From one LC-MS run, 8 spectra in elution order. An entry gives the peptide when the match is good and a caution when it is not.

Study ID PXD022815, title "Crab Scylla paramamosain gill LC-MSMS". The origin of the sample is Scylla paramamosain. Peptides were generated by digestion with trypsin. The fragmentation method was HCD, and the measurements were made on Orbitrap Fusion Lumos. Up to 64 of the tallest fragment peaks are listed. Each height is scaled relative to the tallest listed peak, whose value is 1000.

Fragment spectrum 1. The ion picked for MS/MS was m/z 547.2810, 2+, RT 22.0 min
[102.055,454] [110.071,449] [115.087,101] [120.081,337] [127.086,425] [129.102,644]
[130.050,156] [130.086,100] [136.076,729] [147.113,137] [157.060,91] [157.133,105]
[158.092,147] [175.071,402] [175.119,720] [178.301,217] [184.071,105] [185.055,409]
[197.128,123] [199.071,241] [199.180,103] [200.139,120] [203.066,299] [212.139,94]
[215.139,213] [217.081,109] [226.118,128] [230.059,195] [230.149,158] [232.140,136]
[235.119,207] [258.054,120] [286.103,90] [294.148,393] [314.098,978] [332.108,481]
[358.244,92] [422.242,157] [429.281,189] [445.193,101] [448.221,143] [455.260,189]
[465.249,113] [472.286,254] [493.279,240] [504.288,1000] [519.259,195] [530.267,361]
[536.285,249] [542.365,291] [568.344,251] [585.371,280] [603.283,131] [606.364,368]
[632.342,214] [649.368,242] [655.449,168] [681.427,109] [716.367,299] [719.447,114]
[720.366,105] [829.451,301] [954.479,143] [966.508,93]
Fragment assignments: 102.055 imm E, 129.102 y1-18, 130.086 y1-17, 147.113 y1, 175.071 a2, 185.055 b2-18, 203.066 b2, 230.149 y2-64, 294.148 y2, 314.098 b3-18, 332.108 b3, 445.193 b4, 448.221 y3-17, 465.249 y3, 472.286 y4-64, 519.259 y4-17, 536.285 y4, 585.371 y5-64, 632.342 y5-17, 649.368 y5
Ranked matches:
1. DSEILAK[Carbamyl]M[Oxidation]K - fairly high
Mods: carbamylation on K7 and oxidation on M8
Monoisotopic mass: 1092.5485 Da
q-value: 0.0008

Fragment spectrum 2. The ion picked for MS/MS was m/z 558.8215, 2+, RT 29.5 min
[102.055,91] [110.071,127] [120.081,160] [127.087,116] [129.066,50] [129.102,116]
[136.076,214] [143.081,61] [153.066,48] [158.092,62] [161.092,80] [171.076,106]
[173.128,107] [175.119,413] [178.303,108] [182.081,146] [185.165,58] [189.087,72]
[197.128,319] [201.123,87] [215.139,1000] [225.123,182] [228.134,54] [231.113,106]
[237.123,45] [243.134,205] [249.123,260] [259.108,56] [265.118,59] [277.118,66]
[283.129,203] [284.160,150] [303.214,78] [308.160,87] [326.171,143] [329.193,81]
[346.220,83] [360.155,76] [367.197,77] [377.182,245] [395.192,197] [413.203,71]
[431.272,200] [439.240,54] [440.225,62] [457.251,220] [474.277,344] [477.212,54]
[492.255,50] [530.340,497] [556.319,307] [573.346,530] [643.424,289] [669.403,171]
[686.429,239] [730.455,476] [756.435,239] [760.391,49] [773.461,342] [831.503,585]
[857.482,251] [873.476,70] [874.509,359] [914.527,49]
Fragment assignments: 102.055 a1, 158.092 y1-17, 161.092 int(TS-28), 171.076 int(TS-18), 173.128 int(SL-28), 175.119 y1, 189.087 int(TS), 201.123 int(SL), 215.139 a2, 225.123 b2-18, 228.134 int(VQ), 243.134 b2, 326.171 b3-18, 329.193 y2-17, 346.220 y2, 413.203 b4-18, 457.251 y3-17, 474.277 y3, 556.319 y4-17, 573.346 y4, 669.403 y5-17, 686.429 y5, 756.435 y6-17, 773.461 y6, 857.482 y7-17, 874.509 y7
Ranked matches:
1. ELTSLVQK[Carbamyl]R - fairly high
Mods: carbamylation on K8
Monoisotopic mass: 1115.6299 Da
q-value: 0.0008

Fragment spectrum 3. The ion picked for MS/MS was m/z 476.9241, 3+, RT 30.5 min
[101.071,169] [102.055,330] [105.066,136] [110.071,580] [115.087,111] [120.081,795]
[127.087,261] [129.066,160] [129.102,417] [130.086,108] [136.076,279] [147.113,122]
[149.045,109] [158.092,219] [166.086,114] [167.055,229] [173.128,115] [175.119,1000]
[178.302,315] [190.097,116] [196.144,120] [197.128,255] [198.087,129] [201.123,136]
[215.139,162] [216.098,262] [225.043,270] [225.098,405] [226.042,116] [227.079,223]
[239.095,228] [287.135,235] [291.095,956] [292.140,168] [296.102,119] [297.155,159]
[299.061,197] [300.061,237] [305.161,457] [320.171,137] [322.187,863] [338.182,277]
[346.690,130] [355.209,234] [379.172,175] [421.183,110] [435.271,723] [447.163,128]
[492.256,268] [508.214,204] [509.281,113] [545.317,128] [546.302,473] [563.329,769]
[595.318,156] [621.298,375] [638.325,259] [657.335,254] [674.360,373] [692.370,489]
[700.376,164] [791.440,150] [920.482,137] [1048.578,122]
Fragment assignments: 101.071 imm Q, 102.055 imm E, 110.071 imm H, 120.081 imm F, 158.092 y1-17, 173.128 a2, 175.119 y1, 201.123 b2, 225.098 int(SH), 305.161 y2-17, 320.171 b3-18, 322.187 y2, 338.182 b3, 346.690 y5^2, 435.271 y3, 492.256 b4-17, 509.281 b4, 545.317 y4-18, 563.329 y4, 621.298 b5-17, 638.325 b5, 674.360 y5-18, 692.370 y5, 791.440 y6, 920.482 y7
Ranked matches:
1. LSHK[Carbamyl]EVEQIFR - medium
2. [Carbamyl]-LSHKEVEQIFR - very low
These differ only in where the modification sits.

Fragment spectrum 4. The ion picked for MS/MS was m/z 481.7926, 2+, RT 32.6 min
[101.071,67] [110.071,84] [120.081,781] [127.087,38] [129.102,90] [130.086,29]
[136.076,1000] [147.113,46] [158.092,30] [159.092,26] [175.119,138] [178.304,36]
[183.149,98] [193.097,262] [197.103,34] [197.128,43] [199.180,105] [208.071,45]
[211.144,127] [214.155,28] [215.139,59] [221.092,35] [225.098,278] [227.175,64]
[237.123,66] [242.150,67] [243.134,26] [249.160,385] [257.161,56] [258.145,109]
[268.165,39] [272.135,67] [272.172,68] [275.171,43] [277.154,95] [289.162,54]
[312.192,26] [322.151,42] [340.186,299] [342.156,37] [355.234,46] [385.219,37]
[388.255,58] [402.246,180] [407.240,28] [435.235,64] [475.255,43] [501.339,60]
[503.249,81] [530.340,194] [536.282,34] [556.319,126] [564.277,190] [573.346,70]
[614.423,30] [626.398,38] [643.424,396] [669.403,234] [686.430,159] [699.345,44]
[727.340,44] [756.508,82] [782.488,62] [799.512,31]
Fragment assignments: 136.076 imm Y, 158.092 y1-17, 175.119 y1, 249.160 a2, 272.135 y2-17, 277.154 b2, 289.162 y2, 385.219 y3-17, 402.246 y3, 556.319 y4-17, 573.346 y4, 669.403 y5-17, 686.430 y5, 782.488 y6-17, 799.512 y6
Ranked matches:
1. YLLK[Carbamyl]INR - fairly high
Mods: carbamylation on K4
Monoisotopic mass: 961.5709 Da
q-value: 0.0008

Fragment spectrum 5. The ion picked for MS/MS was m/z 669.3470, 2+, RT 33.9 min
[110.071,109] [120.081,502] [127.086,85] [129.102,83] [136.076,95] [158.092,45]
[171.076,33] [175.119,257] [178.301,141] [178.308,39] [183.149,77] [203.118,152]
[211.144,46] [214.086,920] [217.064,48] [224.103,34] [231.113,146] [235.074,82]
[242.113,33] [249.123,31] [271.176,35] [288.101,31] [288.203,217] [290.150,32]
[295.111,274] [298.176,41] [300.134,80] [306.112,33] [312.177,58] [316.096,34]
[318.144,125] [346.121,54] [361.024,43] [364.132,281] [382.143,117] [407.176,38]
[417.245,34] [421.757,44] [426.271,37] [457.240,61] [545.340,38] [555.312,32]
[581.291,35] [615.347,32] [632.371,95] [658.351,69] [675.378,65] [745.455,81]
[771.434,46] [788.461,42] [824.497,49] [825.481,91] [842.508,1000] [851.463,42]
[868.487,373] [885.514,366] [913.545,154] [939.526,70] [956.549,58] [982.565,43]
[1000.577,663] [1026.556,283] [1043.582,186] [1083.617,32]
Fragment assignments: nothing assigned
Ranked matches: none found

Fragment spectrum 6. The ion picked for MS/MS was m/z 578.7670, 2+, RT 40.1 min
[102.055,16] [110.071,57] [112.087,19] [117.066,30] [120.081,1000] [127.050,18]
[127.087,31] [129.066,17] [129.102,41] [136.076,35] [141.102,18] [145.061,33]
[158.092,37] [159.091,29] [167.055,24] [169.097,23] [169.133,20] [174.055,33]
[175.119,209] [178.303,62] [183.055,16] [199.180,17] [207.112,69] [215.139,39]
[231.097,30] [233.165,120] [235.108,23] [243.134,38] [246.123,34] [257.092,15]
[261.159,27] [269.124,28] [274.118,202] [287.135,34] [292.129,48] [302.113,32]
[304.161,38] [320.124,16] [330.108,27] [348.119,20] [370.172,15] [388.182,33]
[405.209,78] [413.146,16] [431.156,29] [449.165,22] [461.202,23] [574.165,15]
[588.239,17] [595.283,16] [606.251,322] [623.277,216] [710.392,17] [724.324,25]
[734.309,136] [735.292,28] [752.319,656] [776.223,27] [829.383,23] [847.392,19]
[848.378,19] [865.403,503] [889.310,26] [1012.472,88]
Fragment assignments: 102.055 imm E, 112.087 imm R-17, 117.066 a2, 120.081 imm F, 127.050 b2-18, 145.061 b2, 158.092 y1-17, 159.091 imm W, 175.119 y1, 207.112 int(SF-28), 215.139 int(LE-28), 231.097 int(TE), 233.165 int(FL-28), 235.108 int(SF), 243.134 int(LE), 261.159 int(FL), 274.118 b3-18, 287.135 y2-17, 292.129 b3, 302.113 int(W[Dioxidation]T-18), 304.161 y2, 320.124 int(W[Dioxidation]T), 330.108 int(EW[Dioxidation]-18), 348.119 int(EW[Dioxidation]), 388.182 y3-17, 405.209 b4, 431.156 int(EW[Dioxidation]T-18), 449.165 int(EW[Dioxidation]T), 461.202 int(LEW[Dioxidation]), 606.251 y4-17, 623.277 y4, 724.324 a6, 734.309 b6-18, 735.292 y5-17, 752.319 b6, 847.392 y6-18, 848.378 y6-17, 865.403 y6, 1012.472 y7
Ranked matches:
1. GSFLEW[Dioxidation]TER - fairly high
Mods: dioxidation on W6
Monoisotopic mass: 1155.5197 Da
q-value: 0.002

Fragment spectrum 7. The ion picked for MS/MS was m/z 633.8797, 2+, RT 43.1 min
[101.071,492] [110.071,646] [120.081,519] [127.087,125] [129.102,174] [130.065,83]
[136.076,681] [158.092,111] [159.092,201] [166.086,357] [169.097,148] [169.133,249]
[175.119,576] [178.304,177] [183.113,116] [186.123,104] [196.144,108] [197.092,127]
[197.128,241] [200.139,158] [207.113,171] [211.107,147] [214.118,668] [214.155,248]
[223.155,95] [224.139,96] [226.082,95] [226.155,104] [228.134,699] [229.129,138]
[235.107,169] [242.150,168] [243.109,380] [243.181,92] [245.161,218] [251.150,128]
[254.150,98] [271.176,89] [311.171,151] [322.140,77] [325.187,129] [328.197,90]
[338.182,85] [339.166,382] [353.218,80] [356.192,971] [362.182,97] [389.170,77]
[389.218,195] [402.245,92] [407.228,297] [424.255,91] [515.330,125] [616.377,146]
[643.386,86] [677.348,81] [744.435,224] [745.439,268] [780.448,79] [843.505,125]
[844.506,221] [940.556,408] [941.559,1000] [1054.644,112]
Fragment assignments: 101.071 imm Q, 158.092 y1-17, 175.119 y1, 186.123 a2, 197.092 b2-17, 214.118 b2, 325.187 int(NLP), 402.245 y3, 407.228 b4-17, 424.255 b4, 515.330 y4, 616.377 y5, 744.435 y6, 843.505 y7, 940.556 y8
Ranked matches:
1. VNLPVQTLVQR - high
Mods: none
Monoisotopic mass: 1265.7456 Da
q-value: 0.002

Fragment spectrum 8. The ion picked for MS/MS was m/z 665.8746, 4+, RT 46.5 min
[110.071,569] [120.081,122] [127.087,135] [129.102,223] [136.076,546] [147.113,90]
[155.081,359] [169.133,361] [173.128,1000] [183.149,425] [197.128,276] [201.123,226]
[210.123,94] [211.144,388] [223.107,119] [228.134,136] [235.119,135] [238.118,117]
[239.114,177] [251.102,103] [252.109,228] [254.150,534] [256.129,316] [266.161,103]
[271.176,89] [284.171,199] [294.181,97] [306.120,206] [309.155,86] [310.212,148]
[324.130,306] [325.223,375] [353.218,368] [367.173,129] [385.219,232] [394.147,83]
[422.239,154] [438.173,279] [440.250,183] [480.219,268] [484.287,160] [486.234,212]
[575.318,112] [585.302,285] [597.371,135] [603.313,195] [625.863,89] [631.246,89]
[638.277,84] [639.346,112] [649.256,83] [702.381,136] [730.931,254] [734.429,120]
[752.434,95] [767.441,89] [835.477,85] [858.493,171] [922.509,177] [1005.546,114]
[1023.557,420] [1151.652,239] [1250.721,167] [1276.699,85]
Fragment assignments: 110.071 imm H, 129.102 y1-18, 136.076 imm Y, 147.113 y1, 238.118 int(PGT-18), 254.150 int(PVG), 256.129 int(PGT), 266.161 y2-18, 284.171 y2, 310.212 int(PIV), 353.218 int(VPVG), 385.219 y3, 422.239 b4-18, 440.250 b4, 484.287 y4, 597.371 y5, 603.313 int(PVGVSY), 625.863 y11^2, 730.931 y13^2, 734.429 y6, 835.477 y7, 858.493 y16^2, 922.509 y8, 1005.546 y9-18, 1023.557 y9, 1151.652 y10, 1250.721 y11
Ranked matches:
1. [Carbamyl]-TVPVGVSYVPGTPIVKTSTHLVTHK - medium